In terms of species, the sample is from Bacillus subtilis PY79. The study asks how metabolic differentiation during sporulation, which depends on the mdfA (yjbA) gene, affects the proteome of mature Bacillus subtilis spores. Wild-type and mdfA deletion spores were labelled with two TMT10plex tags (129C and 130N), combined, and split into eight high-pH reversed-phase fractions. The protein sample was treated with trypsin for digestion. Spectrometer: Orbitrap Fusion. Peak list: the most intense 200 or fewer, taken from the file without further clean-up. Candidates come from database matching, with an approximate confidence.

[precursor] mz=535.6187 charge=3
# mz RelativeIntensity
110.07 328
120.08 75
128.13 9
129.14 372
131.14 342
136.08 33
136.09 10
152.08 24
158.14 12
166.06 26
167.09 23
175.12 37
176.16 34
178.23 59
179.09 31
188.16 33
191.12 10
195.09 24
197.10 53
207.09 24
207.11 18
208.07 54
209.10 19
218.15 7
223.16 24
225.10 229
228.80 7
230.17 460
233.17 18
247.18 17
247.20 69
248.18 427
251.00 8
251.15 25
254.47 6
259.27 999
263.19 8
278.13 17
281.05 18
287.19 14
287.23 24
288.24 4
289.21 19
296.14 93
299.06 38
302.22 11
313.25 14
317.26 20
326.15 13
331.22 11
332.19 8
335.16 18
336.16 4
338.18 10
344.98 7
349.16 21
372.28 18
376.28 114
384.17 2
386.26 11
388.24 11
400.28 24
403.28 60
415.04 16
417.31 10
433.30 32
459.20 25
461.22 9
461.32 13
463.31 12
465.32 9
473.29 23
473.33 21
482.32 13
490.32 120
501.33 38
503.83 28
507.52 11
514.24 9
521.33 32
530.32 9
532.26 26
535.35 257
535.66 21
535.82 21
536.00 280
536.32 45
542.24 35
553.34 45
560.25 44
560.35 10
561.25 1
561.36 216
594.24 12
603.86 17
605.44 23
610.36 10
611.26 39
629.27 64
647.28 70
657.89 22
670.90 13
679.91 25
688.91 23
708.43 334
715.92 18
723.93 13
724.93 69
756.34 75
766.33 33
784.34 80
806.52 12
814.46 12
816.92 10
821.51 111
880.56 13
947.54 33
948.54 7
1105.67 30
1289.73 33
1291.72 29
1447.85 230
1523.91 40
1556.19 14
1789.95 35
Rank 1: SHAYTSHLFANK(tmt) [confident]
PTMs: a TMT 6/10/11-plex tag on K12 | Elemental formula: C70[13C]4H110N19[15N]O20 | Calculated mass: 1603.8310 Da | Precursor error: +2.0 ppm | Share of listed intensity explained: 46% | Bonds covered: 10 of 11 | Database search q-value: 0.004 | Stretches of unproven order: S1-H2
Annotated peaks:
mz,ion
230.17,intact tag
129.14,tag reporter
131.14,tag reporter
708.43,y4
110.07,H immonium
225.10,b2
561.36,y3
490.32,y2
376.28,y1
821.51,y5
296.14,b3
784.34,b7
120.08,F immonium
756.34,a7
647.28,b6
629.27,b6-18
197.10,a2
560.25,b5
542.24,b5-18
136.08,Y immonium
766.33,b7-18
532.26,a5
459.20,b4
207.09,b2-18
473.29,y2-17
278.13,b3-18
326.15,TSH internal
338.18,SHL internal
128.13,tag reporter
336.16,AYT internal
561.25,b5 M+1